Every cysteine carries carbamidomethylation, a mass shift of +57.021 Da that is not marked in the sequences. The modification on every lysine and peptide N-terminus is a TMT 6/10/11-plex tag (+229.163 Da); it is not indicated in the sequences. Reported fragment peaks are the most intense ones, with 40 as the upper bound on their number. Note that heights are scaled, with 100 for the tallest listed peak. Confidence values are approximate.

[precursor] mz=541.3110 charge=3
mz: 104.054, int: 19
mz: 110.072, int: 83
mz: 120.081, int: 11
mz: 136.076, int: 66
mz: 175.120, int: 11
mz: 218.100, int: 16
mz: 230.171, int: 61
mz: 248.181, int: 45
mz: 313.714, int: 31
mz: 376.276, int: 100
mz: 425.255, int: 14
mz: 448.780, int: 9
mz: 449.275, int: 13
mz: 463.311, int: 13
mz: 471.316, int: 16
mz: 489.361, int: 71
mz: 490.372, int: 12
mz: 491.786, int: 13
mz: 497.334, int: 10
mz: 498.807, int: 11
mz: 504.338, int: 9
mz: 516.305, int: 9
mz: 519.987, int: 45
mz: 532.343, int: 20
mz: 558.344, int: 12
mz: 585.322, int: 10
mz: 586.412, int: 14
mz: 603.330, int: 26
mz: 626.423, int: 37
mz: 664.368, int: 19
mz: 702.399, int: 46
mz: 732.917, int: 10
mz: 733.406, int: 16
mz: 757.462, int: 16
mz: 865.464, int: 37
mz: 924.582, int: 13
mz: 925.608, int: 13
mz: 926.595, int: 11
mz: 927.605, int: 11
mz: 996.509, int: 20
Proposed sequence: TGQSVYMHLK
Estimated probability: 99%
Alternatives: n/a
PTMs: only the fixed ones
Molecular formula: C67[13C]8H122N16[15N]2O19S
Calculated mass: 1620.9063 Da
Precursor error: +3.0 ppm
Explained intensity: 62%
Backbone bonds with an ion: 7 of 9
Organism: Rattus norvegicus
Measured neutral mass: 1620.911 Da
Peaks accounted for: 104.054 imm(M); 110.072 imm(H); 136.076 imm(Y); 230.171 whole tag; 313.714 y(3)²⁺; 376.276 y(1); 489.361 y(2); 516.305 b(3); 585.322 b(4)-H2O; 603.330 b(4); 626.423 y(3); 702.399 b(5); 757.462 y(4); 865.464 b(6); 996.509 b(7)

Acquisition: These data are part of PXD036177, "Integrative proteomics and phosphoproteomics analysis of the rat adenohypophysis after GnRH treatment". Source organism: Rattus norvegicus. Sample conditions: material: adenohypophysis; multiplexed conditions: negative control and GnRH (gonadorelin) treated. For digestion, trypsin was used. Acquired on Q Exactive HF with HCD.